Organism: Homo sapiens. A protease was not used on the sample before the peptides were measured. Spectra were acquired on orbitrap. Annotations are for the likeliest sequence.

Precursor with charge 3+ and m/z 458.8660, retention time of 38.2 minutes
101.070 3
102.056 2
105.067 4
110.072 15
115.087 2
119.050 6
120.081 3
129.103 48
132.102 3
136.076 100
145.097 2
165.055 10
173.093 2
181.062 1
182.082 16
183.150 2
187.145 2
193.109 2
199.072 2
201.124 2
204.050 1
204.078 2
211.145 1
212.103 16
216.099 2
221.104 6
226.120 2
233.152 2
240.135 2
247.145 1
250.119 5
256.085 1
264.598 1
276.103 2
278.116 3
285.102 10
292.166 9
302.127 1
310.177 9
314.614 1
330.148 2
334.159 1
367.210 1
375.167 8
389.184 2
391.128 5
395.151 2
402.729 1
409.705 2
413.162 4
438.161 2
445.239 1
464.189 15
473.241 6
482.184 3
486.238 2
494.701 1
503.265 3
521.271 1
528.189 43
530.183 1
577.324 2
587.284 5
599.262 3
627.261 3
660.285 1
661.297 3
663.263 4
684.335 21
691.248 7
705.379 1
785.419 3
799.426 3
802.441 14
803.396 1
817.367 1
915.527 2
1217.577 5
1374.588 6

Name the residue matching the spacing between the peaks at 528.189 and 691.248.
Gap 163.059: tyrosine (Y), residue mass 163.063.

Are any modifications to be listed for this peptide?
Yes. Modification list: oxidation on M2.

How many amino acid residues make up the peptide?
A total of 10 residues.

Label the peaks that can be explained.
- 101.07: imm. Q
- 110.07: imm. H
- 136.08: imm. Y
- 182.08: y1
- 212.10: PN internal
- 221.10: b2-CH4SO
- 250.12: NY-CO internal
- 256.09: b4-NH3++
- 264.60: b4++
- 276.10: M[+15.9949]Q internal
- 278.12: NY internal
- 285.10: b2
- 292.17: y2-H2O
- 310.18: y2
- 334.16: y5-NH3++
- 375.17: YPN internal
- 391.13: M[+15.9949]QD internal
- 395.15: b3-H2O
- 413.16: b3
- 464.19: b4-CH4SO
- 473.24: y3
- 503.27: PNYK internal
- 528.19: b4
- 587.28: y4
- 684.34: y5
- 691.25: b5
- 1374.59: parent

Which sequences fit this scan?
{"HM[+15.9949]QDYPNYKY": "almost certain, 99%"}

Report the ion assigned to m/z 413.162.
The signal at m/z 413.162 corresponds to b3, namely the first 3 residues (HMQ), charge 1+.

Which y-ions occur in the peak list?
y1, y2, y3, y4 and y5.

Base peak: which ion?
m/z 136.076 represents imm. Y, namely the immonium ion of tyrosine.

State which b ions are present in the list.
b2, b3, b4 and b5.